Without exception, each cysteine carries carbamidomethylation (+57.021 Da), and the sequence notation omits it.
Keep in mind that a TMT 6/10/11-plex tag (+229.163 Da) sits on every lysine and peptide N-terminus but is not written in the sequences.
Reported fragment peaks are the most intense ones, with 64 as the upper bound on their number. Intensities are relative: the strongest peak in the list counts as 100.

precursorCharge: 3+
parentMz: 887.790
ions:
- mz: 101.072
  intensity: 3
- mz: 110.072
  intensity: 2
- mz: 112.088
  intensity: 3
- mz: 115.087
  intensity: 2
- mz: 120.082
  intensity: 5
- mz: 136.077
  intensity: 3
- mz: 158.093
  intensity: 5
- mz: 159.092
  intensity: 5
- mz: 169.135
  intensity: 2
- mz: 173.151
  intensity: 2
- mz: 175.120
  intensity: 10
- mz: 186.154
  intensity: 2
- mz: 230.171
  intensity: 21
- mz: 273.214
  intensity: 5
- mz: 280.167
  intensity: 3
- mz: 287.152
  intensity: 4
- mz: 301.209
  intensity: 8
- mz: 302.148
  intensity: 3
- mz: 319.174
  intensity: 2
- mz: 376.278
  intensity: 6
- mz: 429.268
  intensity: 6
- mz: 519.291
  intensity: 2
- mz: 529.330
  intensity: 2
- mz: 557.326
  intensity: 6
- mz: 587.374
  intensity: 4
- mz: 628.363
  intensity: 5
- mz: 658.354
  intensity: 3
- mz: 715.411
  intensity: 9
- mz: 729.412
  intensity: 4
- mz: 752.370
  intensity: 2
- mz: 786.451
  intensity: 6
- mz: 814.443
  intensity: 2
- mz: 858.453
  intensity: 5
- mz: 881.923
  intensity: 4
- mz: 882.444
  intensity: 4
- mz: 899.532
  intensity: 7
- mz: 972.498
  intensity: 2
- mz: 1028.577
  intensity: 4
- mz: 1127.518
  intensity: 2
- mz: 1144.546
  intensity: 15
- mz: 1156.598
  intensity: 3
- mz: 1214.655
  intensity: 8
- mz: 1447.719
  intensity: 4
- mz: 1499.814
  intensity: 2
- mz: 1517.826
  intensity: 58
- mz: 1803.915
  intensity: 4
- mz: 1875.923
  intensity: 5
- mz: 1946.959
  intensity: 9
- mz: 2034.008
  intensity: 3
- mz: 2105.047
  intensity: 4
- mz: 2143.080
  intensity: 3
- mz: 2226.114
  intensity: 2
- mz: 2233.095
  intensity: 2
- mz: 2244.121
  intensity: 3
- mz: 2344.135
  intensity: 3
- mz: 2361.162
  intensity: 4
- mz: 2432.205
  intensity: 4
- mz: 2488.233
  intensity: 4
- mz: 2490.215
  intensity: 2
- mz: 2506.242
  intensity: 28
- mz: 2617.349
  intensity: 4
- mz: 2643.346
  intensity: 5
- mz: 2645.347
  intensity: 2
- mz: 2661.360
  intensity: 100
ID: AQQATENGDFRWEIAPVTVSGR
Match confidence: 99%
Calculated monoisotopic mass: 2660.3510 Da
From protein: Acetyl-CoA C-acyltransferase (H16_A0170, Q0KF99)
Taxon: Cupriavidus necator
Neutral mass: 2660.348 Da
Residues whose order the peaks leave open: G8-D9, F10-R11, P16-V17, S20-G21
What each peak is: 175.120 = y1 | 319.174 = y3 | 519.291 = y5 | 715.411 = y7 | 786.451 = y8 | 899.532 = y9 | 1028.577 = y10 | 1214.655 = y11 | 1517.826 = y13 | 1803.915 = y16 | 2034.008 = y18 | 2105.047 = y19 | 2233.095 = y20 | 2361.162 = y21 | 301.209 = b1 | 429.268 = b2 | 557.326 = b3 | 628.363 = b4 | 729.412 = b5 | 858.453 = b6 | 972.498 = b7 | 1144.546 = b9 | 1447.719 = b11 | 881.923 = b13^2 | 1875.923 = b14 | 1946.959 = b15 | 2143.080 = b17 | 2244.121 = b18 | 158.093 = y1-NH3 | 302.148 = y3-NH3 | 1499.814 = y13-H2O | 2344.135 = y21-NH3 | 1127.518 = b9-NH3 | 2226.114 = b18-H2O | 273.214 = a1 | 529.330 = a3 | 2661.360 = p | 101.072 = immonium Q | 112.088 = immonium R-NH3 | 120.082 = immonium F | 159.092 = immonium W | 230.171 = whole tag

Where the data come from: The sample analysed here came from Cupriavidus necator H16. Sample details: strain: H16; material: cells. Protease used: trypsin. What were the spectra measured on? Q Exactive. Fragment m/z values are singly charged equivalents where a charge could be assigned, and as recorded otherwise.